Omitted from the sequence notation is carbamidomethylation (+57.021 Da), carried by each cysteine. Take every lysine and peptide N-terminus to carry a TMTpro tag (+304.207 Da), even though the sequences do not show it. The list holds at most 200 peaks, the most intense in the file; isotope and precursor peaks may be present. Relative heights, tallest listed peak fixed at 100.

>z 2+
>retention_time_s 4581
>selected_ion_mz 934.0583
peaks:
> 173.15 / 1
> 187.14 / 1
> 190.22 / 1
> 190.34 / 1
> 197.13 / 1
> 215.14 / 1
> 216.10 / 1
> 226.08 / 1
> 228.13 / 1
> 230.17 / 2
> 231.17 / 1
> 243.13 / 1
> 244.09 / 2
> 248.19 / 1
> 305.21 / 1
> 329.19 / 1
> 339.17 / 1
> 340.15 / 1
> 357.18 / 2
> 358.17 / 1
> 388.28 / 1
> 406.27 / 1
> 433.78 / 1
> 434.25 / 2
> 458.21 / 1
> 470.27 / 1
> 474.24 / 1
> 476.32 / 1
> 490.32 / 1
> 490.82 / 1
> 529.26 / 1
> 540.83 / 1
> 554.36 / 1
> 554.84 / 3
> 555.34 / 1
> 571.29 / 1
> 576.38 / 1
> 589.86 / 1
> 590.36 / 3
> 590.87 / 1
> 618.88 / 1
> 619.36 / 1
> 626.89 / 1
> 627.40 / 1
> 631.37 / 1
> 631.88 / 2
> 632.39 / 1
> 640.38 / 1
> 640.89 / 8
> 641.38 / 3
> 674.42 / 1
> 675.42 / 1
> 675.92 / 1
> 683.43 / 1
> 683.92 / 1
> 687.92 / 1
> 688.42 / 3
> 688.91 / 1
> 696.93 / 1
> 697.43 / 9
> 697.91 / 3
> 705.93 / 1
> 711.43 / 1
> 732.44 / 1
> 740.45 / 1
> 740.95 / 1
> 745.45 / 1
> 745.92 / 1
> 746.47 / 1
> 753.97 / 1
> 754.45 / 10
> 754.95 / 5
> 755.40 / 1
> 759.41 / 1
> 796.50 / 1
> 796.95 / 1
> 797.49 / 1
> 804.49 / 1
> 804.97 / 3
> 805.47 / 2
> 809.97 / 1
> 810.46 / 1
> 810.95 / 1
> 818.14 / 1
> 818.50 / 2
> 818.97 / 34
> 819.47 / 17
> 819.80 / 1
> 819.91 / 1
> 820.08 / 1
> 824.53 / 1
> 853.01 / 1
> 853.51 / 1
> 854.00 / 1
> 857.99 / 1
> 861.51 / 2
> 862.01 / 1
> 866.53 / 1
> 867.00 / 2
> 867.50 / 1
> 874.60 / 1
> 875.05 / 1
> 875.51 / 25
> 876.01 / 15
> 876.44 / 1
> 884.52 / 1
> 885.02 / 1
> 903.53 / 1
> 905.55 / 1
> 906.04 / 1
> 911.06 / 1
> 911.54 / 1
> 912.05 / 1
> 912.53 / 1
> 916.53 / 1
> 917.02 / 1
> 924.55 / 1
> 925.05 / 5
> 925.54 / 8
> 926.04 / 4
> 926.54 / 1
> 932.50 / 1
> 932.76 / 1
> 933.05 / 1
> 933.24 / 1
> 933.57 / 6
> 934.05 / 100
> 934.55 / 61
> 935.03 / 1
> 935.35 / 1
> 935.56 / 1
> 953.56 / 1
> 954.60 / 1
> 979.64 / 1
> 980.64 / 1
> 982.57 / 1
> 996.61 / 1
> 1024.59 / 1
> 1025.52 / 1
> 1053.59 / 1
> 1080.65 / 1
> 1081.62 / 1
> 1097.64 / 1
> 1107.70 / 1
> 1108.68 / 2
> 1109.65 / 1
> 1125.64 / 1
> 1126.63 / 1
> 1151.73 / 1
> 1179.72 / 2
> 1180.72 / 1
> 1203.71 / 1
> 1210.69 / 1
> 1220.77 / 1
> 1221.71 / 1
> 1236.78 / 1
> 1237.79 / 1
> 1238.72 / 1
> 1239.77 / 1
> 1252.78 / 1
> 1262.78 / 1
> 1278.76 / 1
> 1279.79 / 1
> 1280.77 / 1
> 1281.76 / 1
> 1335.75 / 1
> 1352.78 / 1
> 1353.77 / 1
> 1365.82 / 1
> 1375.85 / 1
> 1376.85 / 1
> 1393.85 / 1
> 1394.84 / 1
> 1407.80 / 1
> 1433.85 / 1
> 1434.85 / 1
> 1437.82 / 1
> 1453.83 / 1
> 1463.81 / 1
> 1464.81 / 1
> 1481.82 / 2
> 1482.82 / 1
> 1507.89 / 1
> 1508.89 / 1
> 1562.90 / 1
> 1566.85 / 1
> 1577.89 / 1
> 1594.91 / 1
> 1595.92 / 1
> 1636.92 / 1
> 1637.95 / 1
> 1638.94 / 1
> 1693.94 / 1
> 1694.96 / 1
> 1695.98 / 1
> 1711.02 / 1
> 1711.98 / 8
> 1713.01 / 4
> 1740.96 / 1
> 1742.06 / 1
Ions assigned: 1433.85 (y10), 434.25 (b1), 979.64 (b3), 1108.68 (b4), 1179.72 (b5), 590.36 (b5(2+)), 1280.77 (b6), 640.89 (b6(2+)), 1393.85 (b7), 697.43 (b7(2+)), 1507.89 (b8), 754.45 (b8(2+)), 1636.92 (b9), 818.97 (b9(2+)), 875.51 (b10(2+)), 631.88 (b6-H2O(2+)), 688.42 (b7-H2O(2+)), 688.91 (b7-NH3(2+)), 809.97 (b9-H2O(2+)), 810.46 (b9-NH3(2+)), 867.00 (b10-NH3(2+)), 1252.78 (a6), 925.05 (precursor-H2O(2+)), 925.54 (precursor-NH3(2+)), 934.05 (precursor(2+)), 187.14 (int. TI-CO), 215.14 (int. TI), 216.10 (int. NE-CO), 226.08 (int. NE-H2O), 228.13 (int. IN), 243.13 (int. LE), 244.09 (int. NE), 339.17 (int. INE-H2O), 357.18 (int. INE), 746.47 (int. KLEA), 305.21 (tag ion), 590.87 (b5(2+) M+1), 754.95 (b8(2+) M+1), 819.47 (b9(2+) M+1), 867.50 (b10-NH3(2+) M+1), 876.01 (b10(2+) M+1), 926.04 (precursor-NH3(2+) M+1), 926.54 (precursor-NH3(2+) M+2), 934.55 (precursor(2+) M+1), 1180.72 (b5 M+1), 1394.84 (b7 M+1), 1434.85 (y10 M+1), 1508.89 (b8 M+1)
Sequence: EKLEATINELV
Certainty: probable, 90%
Precursor mass error: +3.3 ppm
Explained intensity: 77%
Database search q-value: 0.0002
Protein's organism: Homo sapiens

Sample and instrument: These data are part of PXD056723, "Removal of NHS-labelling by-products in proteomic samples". Organisms in this study: Homo sapiens and Bos taurus. Recorded for this sample: strain: Expi293; material: cell line tryptic peptides; treatment: Tris quench. Proteins were proteolysed with trypsin. Instrument: Orbitrap Ascend, HCD.